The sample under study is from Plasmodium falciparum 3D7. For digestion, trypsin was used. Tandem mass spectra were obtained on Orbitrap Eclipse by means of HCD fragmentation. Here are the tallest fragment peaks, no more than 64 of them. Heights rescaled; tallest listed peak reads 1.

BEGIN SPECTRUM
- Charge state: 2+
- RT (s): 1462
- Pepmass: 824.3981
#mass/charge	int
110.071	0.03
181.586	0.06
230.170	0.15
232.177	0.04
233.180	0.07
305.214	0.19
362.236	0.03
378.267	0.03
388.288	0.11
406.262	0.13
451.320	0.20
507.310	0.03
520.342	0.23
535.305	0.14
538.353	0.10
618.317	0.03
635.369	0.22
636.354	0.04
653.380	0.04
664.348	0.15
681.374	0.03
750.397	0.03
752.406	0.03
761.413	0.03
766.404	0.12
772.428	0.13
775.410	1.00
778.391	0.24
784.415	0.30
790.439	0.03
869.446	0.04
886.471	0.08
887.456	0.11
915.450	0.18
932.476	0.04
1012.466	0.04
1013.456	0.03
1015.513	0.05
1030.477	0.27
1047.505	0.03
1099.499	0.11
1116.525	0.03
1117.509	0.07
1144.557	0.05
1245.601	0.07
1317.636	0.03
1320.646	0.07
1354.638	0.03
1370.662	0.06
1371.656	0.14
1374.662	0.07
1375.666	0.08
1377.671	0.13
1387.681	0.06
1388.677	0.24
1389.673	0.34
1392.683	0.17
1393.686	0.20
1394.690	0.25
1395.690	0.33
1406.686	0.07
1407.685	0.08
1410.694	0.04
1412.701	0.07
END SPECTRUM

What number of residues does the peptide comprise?
8 amino acid residues.

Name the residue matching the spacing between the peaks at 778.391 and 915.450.
The distance between the peaks is 137.059, which fits the residue mass of histidine (H), 137.059.

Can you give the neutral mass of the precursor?
Neutral mass: 1646.782 Da; formula: (m/z − 1.00728) × 2.

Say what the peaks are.
y1 451.320
y2 618.317
b1 406.262
b2 535.305
b3 664.348
b4 778.391
b5 915.450
b6 1030.477
y2-H3PO4 520.342
y3-H3PO4 635.369
y4-H3PO4 772.428
y5-H3PO4 886.471
y6-H3PO4 1015.513
y7-H3PO4 1144.557
b6-H2O 1012.466
b6-NH3 1013.456
b7-H3PO4 1099.499
a1 378.267
a2 507.310
a3 636.354
a4 750.397
a5 887.456
parent-H3PO4 2+ 775.410
imm H 110.071
tag ion 305.214

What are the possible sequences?
(tmtpro)-TEENHDS(ph)K(tmtpro)
Posterior probability: 0.99

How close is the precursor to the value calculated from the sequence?
The calculated value is m/z 824.3972, and the resulting error is +1.1 ppm.

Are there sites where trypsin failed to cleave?
No missed cleavages.

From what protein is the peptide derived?
Serine/arginine-rich splicing factor 4 (PF3D7_1022400, Q8IJI0), residues 471 to 478.

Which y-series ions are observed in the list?
y1 and y2.